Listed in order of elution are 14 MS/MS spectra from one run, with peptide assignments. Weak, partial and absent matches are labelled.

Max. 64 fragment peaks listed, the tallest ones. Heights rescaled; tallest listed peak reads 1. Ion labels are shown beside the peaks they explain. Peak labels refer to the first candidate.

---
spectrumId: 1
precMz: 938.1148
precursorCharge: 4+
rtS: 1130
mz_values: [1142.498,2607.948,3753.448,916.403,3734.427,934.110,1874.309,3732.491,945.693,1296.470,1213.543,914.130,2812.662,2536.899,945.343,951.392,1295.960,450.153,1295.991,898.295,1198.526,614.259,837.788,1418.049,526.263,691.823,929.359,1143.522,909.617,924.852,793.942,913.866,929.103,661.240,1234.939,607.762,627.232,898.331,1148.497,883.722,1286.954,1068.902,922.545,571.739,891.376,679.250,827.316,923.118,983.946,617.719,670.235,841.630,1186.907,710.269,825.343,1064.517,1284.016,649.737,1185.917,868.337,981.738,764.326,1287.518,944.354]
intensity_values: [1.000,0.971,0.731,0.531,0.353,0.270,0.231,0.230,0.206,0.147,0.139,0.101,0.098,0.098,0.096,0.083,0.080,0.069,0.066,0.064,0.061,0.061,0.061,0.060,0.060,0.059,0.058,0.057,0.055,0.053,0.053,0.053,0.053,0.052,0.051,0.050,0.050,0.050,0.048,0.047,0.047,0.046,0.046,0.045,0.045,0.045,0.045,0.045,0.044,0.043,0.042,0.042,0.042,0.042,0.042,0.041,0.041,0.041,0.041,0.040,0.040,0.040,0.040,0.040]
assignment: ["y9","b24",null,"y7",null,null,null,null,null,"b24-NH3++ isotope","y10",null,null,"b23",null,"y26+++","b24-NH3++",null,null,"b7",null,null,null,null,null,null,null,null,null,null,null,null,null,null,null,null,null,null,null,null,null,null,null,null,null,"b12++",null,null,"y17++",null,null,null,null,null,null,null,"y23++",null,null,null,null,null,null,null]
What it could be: {"QRSDDES[Phospho]PSTSSGSS[Phospho]DADQRDPAAPEPEEQEER": 0.20, "QRSDDES[Phospho]PSTSSGS[Phospho]SDADQRDPAAPEPEEQEER": 0.15, "QRS[Phospho]DDESPSTSSGSS[Phospho]DADQRDPAAPEPEEQEER": 0.05}
Positional isomers that this scan does not fully resolve.

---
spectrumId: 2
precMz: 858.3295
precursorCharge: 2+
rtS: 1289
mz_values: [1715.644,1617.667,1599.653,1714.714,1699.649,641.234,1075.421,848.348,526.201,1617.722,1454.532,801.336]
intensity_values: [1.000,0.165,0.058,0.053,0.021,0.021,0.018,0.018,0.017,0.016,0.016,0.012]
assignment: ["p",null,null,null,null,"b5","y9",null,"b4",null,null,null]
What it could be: {"SHWDDS[Phospho]TSDSELEK": 0.15, "SHWDDSTS[Phospho]DSELEK": 0.15, "SHWDDSTSDS[Phospho]ELEK": 0.15, "SHWDDST[Phospho]SDSELEK": 0.10}
Positional isomers that this scan does not fully resolve.

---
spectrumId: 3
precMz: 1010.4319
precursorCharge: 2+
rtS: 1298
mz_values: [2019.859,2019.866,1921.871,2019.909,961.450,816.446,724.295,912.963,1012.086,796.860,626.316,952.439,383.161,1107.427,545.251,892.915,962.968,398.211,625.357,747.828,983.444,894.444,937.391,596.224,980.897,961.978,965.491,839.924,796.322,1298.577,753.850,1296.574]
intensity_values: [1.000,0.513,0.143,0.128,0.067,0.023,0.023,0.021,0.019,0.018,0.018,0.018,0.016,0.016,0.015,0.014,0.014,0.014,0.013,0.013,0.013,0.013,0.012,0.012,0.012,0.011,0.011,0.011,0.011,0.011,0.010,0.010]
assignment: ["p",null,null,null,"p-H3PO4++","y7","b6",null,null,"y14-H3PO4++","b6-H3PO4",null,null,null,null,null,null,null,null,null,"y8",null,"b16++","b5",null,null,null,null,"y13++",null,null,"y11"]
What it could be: {"VETVS[Phospho]QPSES[Phospho]PKDTIDK": 0.85}
Monoisotopic mass: 2018.8487 Da | Backbone bonds with an ion: 6 of 16 | Taxon: Homo sapiens | Order taken from the database: V1-V4, P7-E9, P11-D16

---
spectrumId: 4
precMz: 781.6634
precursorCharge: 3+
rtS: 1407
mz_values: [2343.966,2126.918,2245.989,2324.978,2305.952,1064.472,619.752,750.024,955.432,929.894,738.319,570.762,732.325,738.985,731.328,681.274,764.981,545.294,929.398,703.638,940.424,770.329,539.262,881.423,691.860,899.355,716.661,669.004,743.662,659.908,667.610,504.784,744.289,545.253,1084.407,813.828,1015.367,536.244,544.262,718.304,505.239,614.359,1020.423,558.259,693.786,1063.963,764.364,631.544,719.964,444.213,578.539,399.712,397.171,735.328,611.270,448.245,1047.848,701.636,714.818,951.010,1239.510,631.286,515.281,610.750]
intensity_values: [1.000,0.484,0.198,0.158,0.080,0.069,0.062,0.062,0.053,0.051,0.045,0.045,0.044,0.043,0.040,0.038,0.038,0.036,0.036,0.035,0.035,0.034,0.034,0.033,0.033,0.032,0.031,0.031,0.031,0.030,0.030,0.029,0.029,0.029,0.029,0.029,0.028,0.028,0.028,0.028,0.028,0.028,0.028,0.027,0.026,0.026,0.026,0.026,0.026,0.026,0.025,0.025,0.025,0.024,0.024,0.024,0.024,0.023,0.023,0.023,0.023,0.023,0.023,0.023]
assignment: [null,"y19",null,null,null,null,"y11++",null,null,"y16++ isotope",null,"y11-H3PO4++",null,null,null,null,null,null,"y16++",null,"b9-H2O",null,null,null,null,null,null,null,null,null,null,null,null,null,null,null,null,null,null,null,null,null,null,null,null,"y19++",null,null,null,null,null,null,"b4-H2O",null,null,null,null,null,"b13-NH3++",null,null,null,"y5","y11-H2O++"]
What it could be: {"ESPTASKPC[Carbamidomethyl]FPENESS[Phospho]PSSPK": 0.40, "ESPTASKPC[Carbamidomethyl]FPENES[Phospho]SPSSPK": 0.15}
Positional isomers that this scan does not fully resolve.

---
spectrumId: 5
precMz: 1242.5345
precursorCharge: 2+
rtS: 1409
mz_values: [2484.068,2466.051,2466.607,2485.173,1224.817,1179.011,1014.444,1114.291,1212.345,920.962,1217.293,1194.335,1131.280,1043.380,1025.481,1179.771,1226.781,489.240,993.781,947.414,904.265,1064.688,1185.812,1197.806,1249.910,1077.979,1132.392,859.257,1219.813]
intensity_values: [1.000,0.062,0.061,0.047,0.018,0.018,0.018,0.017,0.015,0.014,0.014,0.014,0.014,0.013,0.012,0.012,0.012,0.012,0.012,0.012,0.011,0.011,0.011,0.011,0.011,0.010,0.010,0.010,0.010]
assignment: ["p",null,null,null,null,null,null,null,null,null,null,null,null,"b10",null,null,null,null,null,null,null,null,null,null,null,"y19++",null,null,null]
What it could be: {"QGGSQPSSFS[Phospho]PGQSQVTPQDQEK": 0.30, "QGGSQPSS[Phospho]FSPGQSQVTPQDQEK": 0.10, "QGGSQPSSFSPGQSQVT[Phospho]PQDQEK": 0.10, "QGGSQPS[Phospho]SFSPGQSQVTPQDQEK": 0.05}
Positional isomers that this scan does not fully resolve.

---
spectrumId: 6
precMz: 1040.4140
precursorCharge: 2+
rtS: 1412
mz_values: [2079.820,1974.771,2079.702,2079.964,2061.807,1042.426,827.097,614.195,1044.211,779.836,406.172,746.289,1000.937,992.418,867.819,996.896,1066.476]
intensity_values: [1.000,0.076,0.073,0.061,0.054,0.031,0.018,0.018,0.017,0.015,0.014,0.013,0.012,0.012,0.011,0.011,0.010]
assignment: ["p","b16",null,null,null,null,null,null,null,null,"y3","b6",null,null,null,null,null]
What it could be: {"EESRDEES[Phospho]PYATSLYHS": 0.30, "EESRDEESPY[Phospho]ATSLYHS": 0.20}
Positional isomers that this scan does not fully resolve.

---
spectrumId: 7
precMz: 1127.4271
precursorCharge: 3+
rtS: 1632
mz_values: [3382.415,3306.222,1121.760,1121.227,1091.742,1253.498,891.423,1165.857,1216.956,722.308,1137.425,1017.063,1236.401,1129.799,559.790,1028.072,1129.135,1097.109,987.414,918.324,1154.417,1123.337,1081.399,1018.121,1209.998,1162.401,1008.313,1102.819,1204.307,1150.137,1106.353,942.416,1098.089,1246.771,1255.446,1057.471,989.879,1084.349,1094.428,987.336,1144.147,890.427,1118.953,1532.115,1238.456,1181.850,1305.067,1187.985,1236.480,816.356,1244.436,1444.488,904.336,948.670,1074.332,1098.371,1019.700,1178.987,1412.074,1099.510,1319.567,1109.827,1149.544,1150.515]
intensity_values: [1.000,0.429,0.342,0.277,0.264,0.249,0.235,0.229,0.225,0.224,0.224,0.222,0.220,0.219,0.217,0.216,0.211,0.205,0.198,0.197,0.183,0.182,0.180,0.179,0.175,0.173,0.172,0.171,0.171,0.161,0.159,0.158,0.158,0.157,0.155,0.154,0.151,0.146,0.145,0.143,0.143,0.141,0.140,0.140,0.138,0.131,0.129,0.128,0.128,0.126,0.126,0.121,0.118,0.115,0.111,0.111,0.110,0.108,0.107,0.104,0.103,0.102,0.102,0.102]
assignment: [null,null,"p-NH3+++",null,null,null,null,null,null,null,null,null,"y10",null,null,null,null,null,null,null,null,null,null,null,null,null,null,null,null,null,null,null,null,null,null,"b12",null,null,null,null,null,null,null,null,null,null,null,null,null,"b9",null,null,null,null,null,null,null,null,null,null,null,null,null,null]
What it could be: {"FPSGNQGGAGPSQGSGGGTGGS[Phospho]VYTEDNDDDLY[Phospho]G": 0.20, "FPSGNQGGAGPSQGS[Phospho]GGGTGGSVYTEDNDDDLY[Phospho]G": 0.10, "FPSGNQGGAGPSQGSGGGT[Phospho]GGSVYTEDNDDDLY[Phospho]G": 0.10, "FPSGNQGGAGPSQGSGGGTGGSVY[Phospho]TEDNDDDLY[Phospho]G": 0.05}
Positional isomers that this scan does not fully resolve.

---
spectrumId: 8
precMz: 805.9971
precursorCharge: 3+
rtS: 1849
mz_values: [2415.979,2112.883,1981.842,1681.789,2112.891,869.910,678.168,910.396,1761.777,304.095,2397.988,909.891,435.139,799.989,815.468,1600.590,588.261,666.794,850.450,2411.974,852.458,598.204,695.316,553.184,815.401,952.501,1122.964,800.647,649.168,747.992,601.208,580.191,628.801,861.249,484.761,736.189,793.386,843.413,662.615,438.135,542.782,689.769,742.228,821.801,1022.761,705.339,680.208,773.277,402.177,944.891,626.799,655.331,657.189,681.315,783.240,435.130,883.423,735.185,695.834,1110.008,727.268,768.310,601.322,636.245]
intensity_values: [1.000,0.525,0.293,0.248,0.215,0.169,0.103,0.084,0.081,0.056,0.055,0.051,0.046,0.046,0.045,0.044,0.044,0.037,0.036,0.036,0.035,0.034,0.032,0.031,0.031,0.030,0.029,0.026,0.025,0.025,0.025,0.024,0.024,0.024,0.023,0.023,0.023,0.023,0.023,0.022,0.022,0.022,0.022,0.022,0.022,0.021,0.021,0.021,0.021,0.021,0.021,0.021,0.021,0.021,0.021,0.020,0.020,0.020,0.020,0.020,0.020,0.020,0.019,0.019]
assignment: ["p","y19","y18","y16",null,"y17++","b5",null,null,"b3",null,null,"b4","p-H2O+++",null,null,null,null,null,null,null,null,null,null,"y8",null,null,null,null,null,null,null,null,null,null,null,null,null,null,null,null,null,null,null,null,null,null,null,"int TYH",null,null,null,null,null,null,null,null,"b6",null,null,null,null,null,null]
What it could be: {"DGMMY[Phospho]GPPVGTYHDPSAQEAGR": 0.40, "DGMMYGPPVGTY[Phospho]HDPSAQEAGR": 0.20}
Positional isomers that this scan does not fully resolve.

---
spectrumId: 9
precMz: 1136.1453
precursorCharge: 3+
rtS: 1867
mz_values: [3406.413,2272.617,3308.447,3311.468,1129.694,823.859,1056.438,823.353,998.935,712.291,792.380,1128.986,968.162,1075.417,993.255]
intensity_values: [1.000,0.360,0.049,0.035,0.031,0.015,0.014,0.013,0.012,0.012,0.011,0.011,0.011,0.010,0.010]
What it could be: unknown

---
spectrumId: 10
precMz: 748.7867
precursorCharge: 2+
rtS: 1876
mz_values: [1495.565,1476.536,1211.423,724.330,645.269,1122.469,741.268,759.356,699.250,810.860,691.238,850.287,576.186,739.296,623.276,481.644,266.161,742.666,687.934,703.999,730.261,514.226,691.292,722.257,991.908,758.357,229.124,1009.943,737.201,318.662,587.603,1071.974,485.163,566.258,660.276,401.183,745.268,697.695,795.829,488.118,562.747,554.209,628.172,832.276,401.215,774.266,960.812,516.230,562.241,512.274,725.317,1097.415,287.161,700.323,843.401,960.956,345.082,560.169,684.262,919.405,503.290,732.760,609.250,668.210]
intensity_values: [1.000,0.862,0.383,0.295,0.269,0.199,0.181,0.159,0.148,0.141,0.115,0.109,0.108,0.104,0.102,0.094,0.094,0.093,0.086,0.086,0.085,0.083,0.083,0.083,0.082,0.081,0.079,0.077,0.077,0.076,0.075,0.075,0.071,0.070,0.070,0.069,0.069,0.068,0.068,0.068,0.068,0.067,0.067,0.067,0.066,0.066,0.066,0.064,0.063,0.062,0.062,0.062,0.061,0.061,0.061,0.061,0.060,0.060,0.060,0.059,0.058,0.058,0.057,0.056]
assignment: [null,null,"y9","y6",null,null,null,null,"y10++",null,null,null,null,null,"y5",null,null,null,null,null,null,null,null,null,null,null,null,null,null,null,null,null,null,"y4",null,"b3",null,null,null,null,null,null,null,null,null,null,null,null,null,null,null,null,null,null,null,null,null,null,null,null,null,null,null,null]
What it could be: {"VWDY[Phospho]ETGDFER": 0.90}
Monoisotopic mass: 1495.5657 Da | Backbone bonds with an ion: 6 of 10 | Taxon: Homo sapiens | Order taken from the database: Y4-E5, D8-R11

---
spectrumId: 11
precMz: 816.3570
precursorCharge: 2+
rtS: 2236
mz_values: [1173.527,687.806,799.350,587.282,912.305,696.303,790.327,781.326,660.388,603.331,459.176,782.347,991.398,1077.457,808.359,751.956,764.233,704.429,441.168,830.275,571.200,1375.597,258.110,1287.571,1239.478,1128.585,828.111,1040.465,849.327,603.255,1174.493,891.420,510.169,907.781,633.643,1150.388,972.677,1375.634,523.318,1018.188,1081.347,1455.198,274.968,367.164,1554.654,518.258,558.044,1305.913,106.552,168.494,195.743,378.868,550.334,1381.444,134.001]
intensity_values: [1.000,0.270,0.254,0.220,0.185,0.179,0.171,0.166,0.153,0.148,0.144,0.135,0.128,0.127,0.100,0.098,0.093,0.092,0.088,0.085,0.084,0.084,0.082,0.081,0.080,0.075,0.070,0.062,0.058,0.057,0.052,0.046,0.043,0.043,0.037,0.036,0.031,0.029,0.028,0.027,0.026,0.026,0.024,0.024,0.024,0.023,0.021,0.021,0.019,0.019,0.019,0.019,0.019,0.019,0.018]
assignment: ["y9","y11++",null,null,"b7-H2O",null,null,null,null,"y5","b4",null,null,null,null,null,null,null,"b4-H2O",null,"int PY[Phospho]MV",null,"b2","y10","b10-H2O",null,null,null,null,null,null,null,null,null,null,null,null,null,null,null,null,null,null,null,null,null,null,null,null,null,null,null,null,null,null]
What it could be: {"EQSNPY[Phospho]MVLDIDK": 0.90}
Monoisotopic mass: 1630.6950 Da | Backbone bonds with an ion: 4 of 12 | Taxon: Homo sapiens | Order taken from the database: E1-Q2, P5-V8, L9-K13

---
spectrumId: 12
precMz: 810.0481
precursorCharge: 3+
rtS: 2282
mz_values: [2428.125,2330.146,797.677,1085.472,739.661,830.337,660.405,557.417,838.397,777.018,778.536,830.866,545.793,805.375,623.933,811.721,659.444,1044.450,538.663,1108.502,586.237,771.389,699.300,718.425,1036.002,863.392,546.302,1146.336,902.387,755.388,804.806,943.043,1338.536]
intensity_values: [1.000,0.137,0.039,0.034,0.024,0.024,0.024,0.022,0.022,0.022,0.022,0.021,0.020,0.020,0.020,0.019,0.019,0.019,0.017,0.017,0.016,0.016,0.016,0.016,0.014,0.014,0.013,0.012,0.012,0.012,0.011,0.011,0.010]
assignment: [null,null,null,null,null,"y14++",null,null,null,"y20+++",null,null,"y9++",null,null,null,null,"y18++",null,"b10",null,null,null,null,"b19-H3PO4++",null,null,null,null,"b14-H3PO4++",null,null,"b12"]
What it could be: {"VIKDEALS[Phospho]DGDDLRDFPSDLK": 0.90}
Monoisotopic mass: 2427.1207 Da | Backbone bonds with an ion: 5 of 20 | Taxon: Homo sapiens | Order taken from the database: I2-K3, D4-L7, S8-G10, L13-K21

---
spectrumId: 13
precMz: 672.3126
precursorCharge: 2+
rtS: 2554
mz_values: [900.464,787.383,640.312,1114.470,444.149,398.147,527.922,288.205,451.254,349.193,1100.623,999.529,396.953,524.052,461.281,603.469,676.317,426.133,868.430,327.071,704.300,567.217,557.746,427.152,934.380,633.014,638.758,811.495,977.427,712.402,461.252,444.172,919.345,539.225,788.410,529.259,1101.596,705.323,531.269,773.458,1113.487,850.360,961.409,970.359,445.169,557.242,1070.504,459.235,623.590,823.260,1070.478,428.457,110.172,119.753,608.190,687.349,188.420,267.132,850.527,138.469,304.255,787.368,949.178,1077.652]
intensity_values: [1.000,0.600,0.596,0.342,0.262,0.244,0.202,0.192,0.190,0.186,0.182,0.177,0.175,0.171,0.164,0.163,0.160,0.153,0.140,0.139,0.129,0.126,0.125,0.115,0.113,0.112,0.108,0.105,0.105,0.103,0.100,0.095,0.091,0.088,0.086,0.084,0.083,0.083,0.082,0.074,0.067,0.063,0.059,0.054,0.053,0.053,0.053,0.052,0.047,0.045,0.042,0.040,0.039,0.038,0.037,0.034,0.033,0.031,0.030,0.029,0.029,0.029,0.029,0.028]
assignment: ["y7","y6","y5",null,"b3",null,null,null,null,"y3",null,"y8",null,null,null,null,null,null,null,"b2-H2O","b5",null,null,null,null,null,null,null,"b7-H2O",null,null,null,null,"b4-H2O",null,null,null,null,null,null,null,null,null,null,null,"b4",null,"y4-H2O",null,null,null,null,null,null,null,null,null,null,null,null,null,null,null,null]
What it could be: {"Y[Phospho]TVLFYQMAK": 0.99}
Monoisotopic mass: 1342.6033 Da | Backbone bonds with an ion: 5 of 9 | Taxon: Homo sapiens | Order taken from the database: Y1-T2, Y6-Q7, M8-K10

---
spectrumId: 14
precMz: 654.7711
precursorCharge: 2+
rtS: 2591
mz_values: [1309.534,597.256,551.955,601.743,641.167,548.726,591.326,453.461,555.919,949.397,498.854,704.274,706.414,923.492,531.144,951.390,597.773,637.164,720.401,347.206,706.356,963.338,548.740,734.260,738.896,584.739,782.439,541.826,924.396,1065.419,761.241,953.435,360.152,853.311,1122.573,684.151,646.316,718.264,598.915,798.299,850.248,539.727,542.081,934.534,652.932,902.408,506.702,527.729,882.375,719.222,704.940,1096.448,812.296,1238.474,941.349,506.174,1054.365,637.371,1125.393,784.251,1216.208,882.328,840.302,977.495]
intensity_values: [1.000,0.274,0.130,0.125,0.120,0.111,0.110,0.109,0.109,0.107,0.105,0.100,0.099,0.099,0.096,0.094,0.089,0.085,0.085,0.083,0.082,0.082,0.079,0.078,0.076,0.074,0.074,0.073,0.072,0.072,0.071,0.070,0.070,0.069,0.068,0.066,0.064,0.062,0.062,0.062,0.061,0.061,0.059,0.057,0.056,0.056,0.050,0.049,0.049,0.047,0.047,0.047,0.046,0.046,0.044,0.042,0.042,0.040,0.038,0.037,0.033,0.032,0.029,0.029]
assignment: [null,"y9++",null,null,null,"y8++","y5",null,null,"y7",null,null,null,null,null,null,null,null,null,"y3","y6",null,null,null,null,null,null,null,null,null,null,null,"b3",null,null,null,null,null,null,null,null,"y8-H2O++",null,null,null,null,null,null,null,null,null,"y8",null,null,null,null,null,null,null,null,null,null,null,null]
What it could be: {"DPFY[Phospho]DMLATR": 0.99}
Monoisotopic mass: 1307.5257 Da | Backbone bonds with an ion: 6 of 9 | Taxon: Homo sapiens | Order taken from the database: M6-L7, A8-R10

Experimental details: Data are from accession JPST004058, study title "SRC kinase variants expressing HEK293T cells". The sample was taken from Homo sapiens. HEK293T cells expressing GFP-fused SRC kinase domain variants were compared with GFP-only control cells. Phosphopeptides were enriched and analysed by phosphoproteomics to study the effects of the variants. Sample conditions: strain: HEK293T; material: cell lysate; extract: TiO2 phosphopeptide enrichment. Protease used: trypsin.